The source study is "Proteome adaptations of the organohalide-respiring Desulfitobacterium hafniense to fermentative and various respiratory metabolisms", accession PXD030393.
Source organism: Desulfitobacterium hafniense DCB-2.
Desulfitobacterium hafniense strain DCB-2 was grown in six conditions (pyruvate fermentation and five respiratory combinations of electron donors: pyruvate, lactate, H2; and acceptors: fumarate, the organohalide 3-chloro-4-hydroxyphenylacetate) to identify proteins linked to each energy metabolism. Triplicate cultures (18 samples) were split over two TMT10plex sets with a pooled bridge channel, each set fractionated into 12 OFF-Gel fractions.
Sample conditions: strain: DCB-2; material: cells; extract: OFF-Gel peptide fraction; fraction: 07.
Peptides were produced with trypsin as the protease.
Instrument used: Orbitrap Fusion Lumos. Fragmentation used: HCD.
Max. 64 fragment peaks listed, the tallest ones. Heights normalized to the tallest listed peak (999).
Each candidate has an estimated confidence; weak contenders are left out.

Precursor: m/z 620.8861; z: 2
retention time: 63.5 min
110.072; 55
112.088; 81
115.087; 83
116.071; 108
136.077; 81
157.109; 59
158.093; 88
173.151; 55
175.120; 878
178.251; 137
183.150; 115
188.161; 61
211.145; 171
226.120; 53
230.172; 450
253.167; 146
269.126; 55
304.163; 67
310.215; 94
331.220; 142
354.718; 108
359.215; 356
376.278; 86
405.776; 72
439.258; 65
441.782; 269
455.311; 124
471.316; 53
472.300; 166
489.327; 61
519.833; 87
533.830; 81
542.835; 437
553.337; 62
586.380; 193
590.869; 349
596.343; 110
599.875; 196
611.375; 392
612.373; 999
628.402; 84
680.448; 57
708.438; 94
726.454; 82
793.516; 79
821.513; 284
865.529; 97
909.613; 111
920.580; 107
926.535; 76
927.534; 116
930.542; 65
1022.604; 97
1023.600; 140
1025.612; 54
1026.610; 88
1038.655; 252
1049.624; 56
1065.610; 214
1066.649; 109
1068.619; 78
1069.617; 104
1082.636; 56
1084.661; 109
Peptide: [TMT6plex]-EIRPLVER - 98%
Chemical formula: C52[13C]4H98N15[15N]O15; Calculated monoisotopic mass: 1239.7502 Da; Error: +6.0 ppm; Cleavages seen: 5 of 7; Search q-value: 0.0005; From protein: Endonuclease MutS2 (mutS2, B8G0M9); Protein positions: 72-79; Organism: Desulfitobacterium hafniense
Explained peaks:
112.088 immonium R-NH3
157.109 y1-H2O
158.093 y1-NH3
175.120 y1
183.150 internal PL-CO
211.145 internal PL
230.172 whole tag
304.163 y2
310.215 internal PLV
331.220 a1
354.718 b4-NH3 2+
359.215 b1
439.258 internal PLVE
441.782 y7 2+
472.300 b2
533.830 b7 2+
596.343 y5-NH3
611.375 b3-NH3
612.373 prec-NH3 2+
628.402 b3
821.513 b5-NH3
865.529 y7-NH3
920.580 b6-NH3
1038.655 a7
1049.624 b7-NH3
1066.649 b7